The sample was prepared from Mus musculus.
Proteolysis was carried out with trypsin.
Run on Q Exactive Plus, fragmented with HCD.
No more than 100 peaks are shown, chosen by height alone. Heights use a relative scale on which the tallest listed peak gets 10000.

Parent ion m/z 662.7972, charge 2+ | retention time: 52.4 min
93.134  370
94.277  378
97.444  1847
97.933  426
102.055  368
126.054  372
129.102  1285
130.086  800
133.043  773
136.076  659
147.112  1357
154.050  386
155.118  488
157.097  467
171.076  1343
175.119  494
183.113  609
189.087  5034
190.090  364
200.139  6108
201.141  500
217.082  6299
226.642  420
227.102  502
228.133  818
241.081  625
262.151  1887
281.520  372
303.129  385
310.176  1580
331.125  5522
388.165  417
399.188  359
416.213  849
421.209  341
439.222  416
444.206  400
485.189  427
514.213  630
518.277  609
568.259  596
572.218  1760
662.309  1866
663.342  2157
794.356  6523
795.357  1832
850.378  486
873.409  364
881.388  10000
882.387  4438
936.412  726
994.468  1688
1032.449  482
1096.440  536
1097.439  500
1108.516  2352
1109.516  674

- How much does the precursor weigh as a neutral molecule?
  The neutral mass is 1323.580 Da, from (m/z − 1.00728) × 2.

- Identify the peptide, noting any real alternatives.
  SENISPEEEYK - very high, 99%

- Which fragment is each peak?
  147.11 -> y1; 310.18 -> y2; 439.22 -> y3; 568.26 -> y4; 794.36 -> y6; 881.39 -> y7; 994.47 -> y8; 1108.52 -> y9; 217.08 -> b2; 331.13 -> b3; 444.21 -> b4; 129.10 -> y1-H2O; 130.09 -> y1-NH3; 421.21 -> y3-H2O; 514.21 -> b5-NH3; 189.09 -> a2; 303.13 -> a3; 416.21 -> a4; 227.10 -> internal PE; 485.19 -> internal PEEE; 102.06 -> imm. E; 136.08 -> imm. Y; 190.09 -> a2 M+1; 795.36 -> y6 M+1; 882.39 -> y7 M+1; 1109.52 -> y9 M+1
Probably mixed in: NLC[Carbamidomethyl]SDDTPM[Oxidation]VR (2+, m/z 662.29): 175.12 -> y1; 228.13 -> b2; 388.17 -> b3; 518.28 -> y4; 936.41 -> y8; 1096.44 -> y9